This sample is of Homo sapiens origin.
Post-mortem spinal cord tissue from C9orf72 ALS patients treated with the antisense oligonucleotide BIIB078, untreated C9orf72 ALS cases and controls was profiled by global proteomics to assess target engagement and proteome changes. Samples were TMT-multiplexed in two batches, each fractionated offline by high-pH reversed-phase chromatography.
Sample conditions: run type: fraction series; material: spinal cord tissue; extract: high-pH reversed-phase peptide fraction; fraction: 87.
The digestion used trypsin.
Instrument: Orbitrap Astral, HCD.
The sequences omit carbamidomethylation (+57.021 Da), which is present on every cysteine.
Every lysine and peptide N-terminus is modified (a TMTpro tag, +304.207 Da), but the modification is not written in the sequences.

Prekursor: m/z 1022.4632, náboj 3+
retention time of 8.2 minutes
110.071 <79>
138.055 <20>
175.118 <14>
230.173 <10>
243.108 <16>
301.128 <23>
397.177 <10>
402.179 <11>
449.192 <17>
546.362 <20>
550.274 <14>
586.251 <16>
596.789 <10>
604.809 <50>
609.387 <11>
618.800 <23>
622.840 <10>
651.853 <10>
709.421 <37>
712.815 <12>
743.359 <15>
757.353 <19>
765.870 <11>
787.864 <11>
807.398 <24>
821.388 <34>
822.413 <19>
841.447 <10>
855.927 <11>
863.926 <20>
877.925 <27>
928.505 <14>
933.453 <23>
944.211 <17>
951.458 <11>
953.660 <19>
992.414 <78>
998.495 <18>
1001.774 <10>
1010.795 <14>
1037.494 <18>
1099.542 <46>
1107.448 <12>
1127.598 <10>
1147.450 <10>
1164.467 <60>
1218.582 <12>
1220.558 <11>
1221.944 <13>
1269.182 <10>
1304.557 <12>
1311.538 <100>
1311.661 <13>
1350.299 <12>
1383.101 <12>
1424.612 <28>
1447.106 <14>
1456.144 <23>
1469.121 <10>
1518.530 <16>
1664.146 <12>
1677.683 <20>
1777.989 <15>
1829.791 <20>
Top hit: GLAYCETHYNQLFGDVCFHCNR
Estimated probability: 0.99
PTMs: only the fixed ones | Precursor mass error: -0.8 ppm | Matched intensity: 57% | Protein's organism: Homo sapiens
Annotation: y1 +R 175.12; y3 +CN 449.19; y4 +H 586.25; y7 +VCF 992.41; y8 +D 1107.45; y9 +G 1164.47; y10 +F 1311.54; y11 +L 1424.61; y11++ 712.82; y14 +YNQ 1829.79; b3 +GLA 546.36; b4 +Y 709.42; b6 +CE 998.50; b7 +T 1099.54; b8++ +H 618.80; b10++ +YN 757.35; b11++ +Q 821.39; b12++ +L 877.93; b13++ +F 951.46; b15++ +GD 1037.49; y9-NH3 1147.45; b8-H2O 1218.58; internal NQ 243.11; internal HY 301.13; internal THY 402.18; imm(H) 110.07